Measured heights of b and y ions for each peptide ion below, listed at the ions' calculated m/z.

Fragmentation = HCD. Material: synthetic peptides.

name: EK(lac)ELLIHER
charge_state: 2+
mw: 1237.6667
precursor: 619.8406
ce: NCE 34
x: [175.119,277.656,304.162,330.166,334.198,390.740,441.220,455.261,459.209,554.305,572.293,667.389,685.377,780.473,909.515,1109.631]
height: [48,3,20,30,2,6,56,2,20,70,7,73,5,61,100,2]
label: ["y1","y4²⁺","y2","b2","y5²⁺","y6²⁺","y3","y7²⁺","b3","y4","b4","y5","b5","y6","y7","y8"]

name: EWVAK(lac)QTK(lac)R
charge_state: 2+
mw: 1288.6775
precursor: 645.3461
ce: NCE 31
x: [175.119,302.674,316.129,375.235,402.732,415.198,438.251,458.232,476.283,486.235,487.785,580.825,604.341,686.351,804.457,814.409,875.495,915.457,974.563,1115.573,1160.642]
height: [19,1,41,8,11,9,6,1,24,2,3,1,55,2,48,1,100,1,53,1,1]
label: ["y1","y4²⁺","b2","y2","y5²⁺","b3","y6²⁺","b7²⁺","y3","b4","y7²⁺","y8²⁺","y4","b5","y5","b6","y6","b7","y7","b8","y8"]

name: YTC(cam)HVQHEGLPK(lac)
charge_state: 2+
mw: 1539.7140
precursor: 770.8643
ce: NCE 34
x: [110.071,265.118,558.793,562.208,615.335,661.801,752.394,880.452,979.521,1116.580]
height: [44,21,58,47,33,44,79,43,100,56]
label: ["imm. H","b2","y9²⁺","b4","y5","b11²⁺","y6","y7","y8","y9"]

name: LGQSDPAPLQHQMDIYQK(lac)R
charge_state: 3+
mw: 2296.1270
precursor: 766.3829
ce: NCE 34
x: [171.113,175.119,299.171,375.235,386.203,501.230,503.294,572.791,636.820,645.817,666.357,669.320,702.340,709.846,766.388,779.441,814.914,850.433,894.468,898.959,956.473,999.989,1025.508,1092.529,1153.567,1290.626,1403.674,1418.684,1531.769,1628.821,1699.858,1796.911]
height: [14,18,19,6,4,9,10,1,1,14,23,3,5,4,27,32,100,14,22,77,5,9,36,6,40,49,1,16,5,13,2,1]
label: ["b2","y1","b3","y2","b4","b5","y3","b11²⁺","b12²⁺","y9²⁺","y4","b7","b13²⁺","y10²⁺","y11²⁺","y5","y12²⁺","y13²⁺","y6","y14²⁺","y15²⁺","y16²⁺","y7","y18²⁺","y8","y9","b13","y10","y11","y12","y13","y14"]

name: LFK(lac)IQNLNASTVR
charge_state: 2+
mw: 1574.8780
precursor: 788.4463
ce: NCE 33
x: [175.119,261.160,274.187,375.235,461.276,462.267,533.304,647.347,760.431,874.474,1002.533,1115.617,1315.733]
height: [34,8,5,5,76,15,10,24,20,52,100,93,23]
label: ["y1","b2","y2","y3","b3","y4","y5","y6","y7","y8","y9","y10","y11"]

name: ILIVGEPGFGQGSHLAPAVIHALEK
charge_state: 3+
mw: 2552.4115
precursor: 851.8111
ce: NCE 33
x: [147.113,227.175,276.155,340.259,389.239,460.277,496.349,597.336,625.392,710.420,721.909,814.449,887.984,916.494,965.021,977.578,1048.615,1058.053,1107.587,1161.699,1164.129,1298.758,1442.811,1627.891]
height: [9,86,3,24,7,10,5,17,3,7,4,6,6,6,100,30,17,29,22,9,10,6,7,4]
label: ["y1","b2","y2","b3","y3","y4","b5","y5","b6","y6","y14²⁺","y16²⁺","y17²⁺","y18²⁺","y19²⁺","y9","y10","y21²⁺","y22²⁺","y11","y23²⁺","y12","y14","y16"]